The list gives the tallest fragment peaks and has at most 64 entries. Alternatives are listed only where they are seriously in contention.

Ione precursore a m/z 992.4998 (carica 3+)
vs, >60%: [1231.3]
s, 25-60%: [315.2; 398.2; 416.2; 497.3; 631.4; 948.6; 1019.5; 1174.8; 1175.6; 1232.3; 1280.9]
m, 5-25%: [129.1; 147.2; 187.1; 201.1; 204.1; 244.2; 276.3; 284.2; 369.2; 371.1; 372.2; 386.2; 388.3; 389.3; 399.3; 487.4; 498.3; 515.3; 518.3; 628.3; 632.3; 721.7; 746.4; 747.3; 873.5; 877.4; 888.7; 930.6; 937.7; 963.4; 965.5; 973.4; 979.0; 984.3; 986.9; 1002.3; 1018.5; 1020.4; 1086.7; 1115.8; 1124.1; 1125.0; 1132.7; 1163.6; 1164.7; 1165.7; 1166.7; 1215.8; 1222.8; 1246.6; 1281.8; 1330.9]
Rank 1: ADQTVLTEDEKKELENLAAMDLELQ(deam)K
Probability correct: 99%
Modifications: deamidation on Q25
Chemical formula: C126H211N31O49S
Monoisotopic mass: 2974.4693 Da
Backbone bonds with an ion: 20 of 25
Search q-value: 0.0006
Residues whose order the peaks leave open: A1-D2, E8-D9, K12-E15
Interpreted peaks: 147.2 y1 +K, 276.3 y2 +Q(deam), 389.3 y3 +L, 518.3 y4 +E, 631.4 y5 +L, 746.4 y6 +D, 877.4 y7 +M, 948.6 y8 +A, 1019.5 y9 +A, 1132.7 y10 +L, 1246.6 y11 +N, 873.5 y15 2+, 937.7 y16 2+ +K, 1002.3 y17 2+ +E, 1124.1 y19 2+ +ED, 1174.8 y20 2+ +T, 1231.3 y21 2+ +L, 1280.9 y22 2+ +V, 187.1 b2 +AD, 315.2 b3 +Q, 416.2 b4 +T, 515.3 b5 +V, 628.3 b6 +L, 973.4 b9 +TED, 979.0 b17 2+, 1115.8 b20 2+ +AAM, 129.1 y1-H2O, 1165.7 y20-H2O 2+, 398.2 b4-H2O, 497.3 b5-H2O, 388.3 a4, 930.6 y24 3+ or y8-H2O, 986.9 p-H2O 3+, 399.3 b4-H2O isotope, 498.3 b5-H2O isotope, 632.3 y5 isotope, 747.3 y6 isotope, 1020.4 y9 isotope

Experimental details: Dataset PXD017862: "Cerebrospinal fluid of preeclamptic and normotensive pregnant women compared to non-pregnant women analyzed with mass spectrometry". Biological source: Homo sapiens. The sample: material: cerebrospinal fluid; clinical group: non-pregnant. Enzymatic digestion was performed using trypsin. Acquisition details: instrument Orbitrap Fusion Lumos, fragmentation HCD. Fragments were measured at unit resolution, so match them within 0.5 m/z.